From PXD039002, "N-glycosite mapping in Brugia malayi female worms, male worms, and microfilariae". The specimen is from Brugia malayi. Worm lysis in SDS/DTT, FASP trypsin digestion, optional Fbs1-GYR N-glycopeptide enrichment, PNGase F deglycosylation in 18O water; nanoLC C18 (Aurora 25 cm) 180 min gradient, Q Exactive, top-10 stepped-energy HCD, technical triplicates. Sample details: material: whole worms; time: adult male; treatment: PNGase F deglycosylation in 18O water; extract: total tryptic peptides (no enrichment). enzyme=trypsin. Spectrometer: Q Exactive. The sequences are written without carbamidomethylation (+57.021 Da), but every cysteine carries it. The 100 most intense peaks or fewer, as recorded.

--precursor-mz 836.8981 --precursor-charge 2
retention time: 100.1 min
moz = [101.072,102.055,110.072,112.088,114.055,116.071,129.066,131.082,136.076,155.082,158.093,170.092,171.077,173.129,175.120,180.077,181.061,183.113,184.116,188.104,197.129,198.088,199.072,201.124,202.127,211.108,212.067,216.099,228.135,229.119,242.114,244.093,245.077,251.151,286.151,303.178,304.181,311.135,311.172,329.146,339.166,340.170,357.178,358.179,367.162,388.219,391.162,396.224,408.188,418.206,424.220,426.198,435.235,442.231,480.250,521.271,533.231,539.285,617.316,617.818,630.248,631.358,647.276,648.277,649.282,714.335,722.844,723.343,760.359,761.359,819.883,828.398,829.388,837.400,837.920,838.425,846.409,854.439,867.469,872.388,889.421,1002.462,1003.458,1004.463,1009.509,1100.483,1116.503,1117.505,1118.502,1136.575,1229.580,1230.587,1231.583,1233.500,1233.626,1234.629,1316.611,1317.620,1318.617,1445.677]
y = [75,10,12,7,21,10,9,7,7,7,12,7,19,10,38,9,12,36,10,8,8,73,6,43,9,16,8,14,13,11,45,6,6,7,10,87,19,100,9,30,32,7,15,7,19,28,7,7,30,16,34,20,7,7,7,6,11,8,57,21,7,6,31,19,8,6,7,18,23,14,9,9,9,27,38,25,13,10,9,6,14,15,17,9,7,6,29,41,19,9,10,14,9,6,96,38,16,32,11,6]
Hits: {"EVQSLNNQLNDDQR": 0.99}
Molecular formula: C66H109N23O28; Source protein: BMA-IFB-1, isoform b (bma-ifb-1, A0A0J9XVJ6); Location: 367-380; Neutral mass: 1671.782 Da; Residues the ladder does not order: E1-V2, N7-Q8
Explained peaks: y2 303.178 | imm(Q) 101.072 | a2 201.124 | y1 175.120 | b3-H2O 339.166 | y5 647.276 | y9 1116.503 | y6 760.359 | b4-H2O 426.198 | y2 isotope 304.181 | y5 isotope 648.277 | y8 isotope 1003.458 | y3 418.206 | y11 1316.611 | b2-H2O 211.108 | y8 1002.462 | b3 357.178 | y10 isotope 1230.587 | y6 isotope 761.359 | y1-NH3 158.093 | y4 533.231 | b2 229.119 | a1 102.055 | y10 1229.580 | y2-NH3 286.151 | y10 2nd isotope 1231.583 | y8 2nd isotope 1004.463 | a2 isotope 202.127 | y5 2nd isotope 649.282 | b5-H2O 539.285 | b3 isotope 358.179 | y5-NH3 630.248 | imm(R-NH3) 112.088 | b3-H2O isotope 340.170 | y12²⁺ 722.844 | y12-NH3²⁺ 714.335